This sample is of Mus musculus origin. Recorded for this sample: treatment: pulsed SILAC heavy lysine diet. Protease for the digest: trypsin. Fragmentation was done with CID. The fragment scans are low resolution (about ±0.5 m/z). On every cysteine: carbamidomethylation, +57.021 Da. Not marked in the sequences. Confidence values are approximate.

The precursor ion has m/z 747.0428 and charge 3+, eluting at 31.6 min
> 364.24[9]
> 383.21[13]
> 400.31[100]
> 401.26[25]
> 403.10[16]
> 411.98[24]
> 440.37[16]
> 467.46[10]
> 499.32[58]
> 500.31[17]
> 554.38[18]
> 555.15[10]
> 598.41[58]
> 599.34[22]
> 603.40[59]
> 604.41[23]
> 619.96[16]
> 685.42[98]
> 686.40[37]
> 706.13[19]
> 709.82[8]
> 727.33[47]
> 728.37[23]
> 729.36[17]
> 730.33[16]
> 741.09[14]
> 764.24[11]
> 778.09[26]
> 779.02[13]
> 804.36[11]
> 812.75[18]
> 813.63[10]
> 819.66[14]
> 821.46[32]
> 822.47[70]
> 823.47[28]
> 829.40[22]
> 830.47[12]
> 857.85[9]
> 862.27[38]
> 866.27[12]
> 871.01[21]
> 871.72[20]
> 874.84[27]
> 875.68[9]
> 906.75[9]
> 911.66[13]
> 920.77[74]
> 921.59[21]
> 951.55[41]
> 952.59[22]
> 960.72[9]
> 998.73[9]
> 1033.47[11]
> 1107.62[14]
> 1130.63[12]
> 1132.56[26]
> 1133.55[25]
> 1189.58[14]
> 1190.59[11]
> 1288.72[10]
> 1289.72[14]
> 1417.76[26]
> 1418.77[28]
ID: RSPVYPESSEGVEHSVVPQR
Posterior probability: 0.99
Precursor error: +1.6 ppm | Cleavages seen: 12 of 19 | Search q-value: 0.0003 | Protein: Filaggrin family member 2 (Flg2, A0AAA9WWH7) | Location: 5235-5254 | Measured neutral mass: 2238.107 Da
Fragment assignments: 400.31 y3+ | 499.32 y4+ | 598.41 y5+ | 685.42 y6+ | 822.47 y7+ | 411.98 y7++ | 951.55 y8+ | 1107.62 y10+ | 554.38 y10++ | 706.13 y13++ | 998.73 y18++ | 440.37 b4+ | 603.40 b5+ | 829.40 b7+ | 1132.56 b10+ | 1189.58 b11+ | 1288.72 b12+ | 1417.76 b13+ | 778.09 b14++ | 821.46 b15++ | 871.01 b16++ | 920.77 b17++ | 383.21 y3-NH3+ | 911.66 b17-H2O++ | 741.09 parent-H2O+++ | 401.26 y3+ M+1 | 500.31 y4+ M+1 | 599.34 y5+ M+1 | 604.41 b5+ M+1 | 686.40 y6+ M+1 | 823.47 y7+ M+1 | 830.47 b7+ M+1 | 952.59 y8+ M+1 | 1190.59 b11+ M+1 | 1418.77 b13+ M+1